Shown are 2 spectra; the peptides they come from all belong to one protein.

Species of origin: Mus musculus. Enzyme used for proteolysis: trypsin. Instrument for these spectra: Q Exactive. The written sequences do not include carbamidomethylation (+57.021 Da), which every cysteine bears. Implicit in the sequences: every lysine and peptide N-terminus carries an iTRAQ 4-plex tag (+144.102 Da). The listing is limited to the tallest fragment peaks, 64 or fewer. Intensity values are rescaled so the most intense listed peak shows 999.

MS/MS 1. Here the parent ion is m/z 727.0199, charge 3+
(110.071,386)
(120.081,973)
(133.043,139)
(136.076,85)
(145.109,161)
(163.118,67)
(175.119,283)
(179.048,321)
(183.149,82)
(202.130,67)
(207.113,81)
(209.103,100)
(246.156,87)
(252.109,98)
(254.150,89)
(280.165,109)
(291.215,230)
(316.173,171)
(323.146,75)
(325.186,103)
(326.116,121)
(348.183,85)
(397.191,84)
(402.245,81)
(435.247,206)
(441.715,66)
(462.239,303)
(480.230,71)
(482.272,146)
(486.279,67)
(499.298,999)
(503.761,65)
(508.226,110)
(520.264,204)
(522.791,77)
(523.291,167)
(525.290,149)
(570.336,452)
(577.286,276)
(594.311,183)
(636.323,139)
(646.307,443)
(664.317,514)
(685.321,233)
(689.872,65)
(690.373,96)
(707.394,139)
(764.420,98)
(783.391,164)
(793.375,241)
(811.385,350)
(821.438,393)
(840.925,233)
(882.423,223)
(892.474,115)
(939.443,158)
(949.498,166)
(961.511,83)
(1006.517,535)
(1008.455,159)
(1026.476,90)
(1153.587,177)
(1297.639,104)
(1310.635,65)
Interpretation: GNFGGSFAGSFGGAGGHAPGVAR (99%)
Fragment matches:
499.298	y5
120.081	Imm-F
1006.517	y12
664.317	b6
570.336	y6
646.307	b6-H2O
821.438	y9
110.071	Imm-H
811.385	b7
175.119	y1
577.286	b5
793.375	b7-H2O
882.423	b8
435.247	a3
520.264	b4
1153.587	y13
316.173	b2
949.498	y11
783.391	a7
145.109	whole tag
939.443	b9
482.272	y5-NH3
636.323	a6
707.394	y7
892.474	y10
1297.639	y15
325.186	internal APGV
209.103	internal HA
252.109	internal GGH
764.420	y8
690.373	y7-NH3
1026.476	b10
254.150	internal PGV
246.156	y2
402.245	y4
323.146	internal AGGH
202.130	b1
503.761	y12^2

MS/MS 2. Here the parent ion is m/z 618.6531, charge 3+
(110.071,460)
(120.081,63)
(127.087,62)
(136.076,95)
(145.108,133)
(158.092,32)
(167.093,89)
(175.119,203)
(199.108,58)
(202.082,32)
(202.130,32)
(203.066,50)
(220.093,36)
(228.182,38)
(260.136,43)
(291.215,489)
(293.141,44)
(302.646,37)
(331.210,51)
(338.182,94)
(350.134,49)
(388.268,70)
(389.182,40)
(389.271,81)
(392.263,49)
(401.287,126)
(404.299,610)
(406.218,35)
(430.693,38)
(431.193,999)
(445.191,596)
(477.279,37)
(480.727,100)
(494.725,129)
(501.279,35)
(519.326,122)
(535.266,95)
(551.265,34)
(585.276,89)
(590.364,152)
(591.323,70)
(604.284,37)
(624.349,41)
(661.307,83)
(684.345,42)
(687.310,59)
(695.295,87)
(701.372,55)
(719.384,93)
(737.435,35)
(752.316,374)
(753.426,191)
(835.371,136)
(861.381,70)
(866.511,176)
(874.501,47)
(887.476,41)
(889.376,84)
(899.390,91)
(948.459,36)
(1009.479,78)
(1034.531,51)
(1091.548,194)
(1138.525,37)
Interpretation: FNECGHVLYADIK (99%)
Fragment matches:
404.299	y2
445.191	b6^2
291.215	y1
110.071	Imm-H
752.316	b5
753.426	y5
866.511	y6
590.364	y4
145.108	whole tag
494.725	b7^2
519.326	y3
535.266	b3
136.076	Imm-Y
695.295	b4
889.376	b6
861.381	a6
120.081	Imm-F
350.134	internal YAD
406.218	b2
551.265	b8^2

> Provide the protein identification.
Heterogeneous nuclear ribonucleoprotein M (Hnrnpm, Q9D0E1).

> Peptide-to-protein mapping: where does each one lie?
GNFGGSFAGSFGGAGGHAPGVAR (627-649), FNECGHVLYADIK (672-684).

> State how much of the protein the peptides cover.
Sequence coverage is 5% (36 of 729 residues).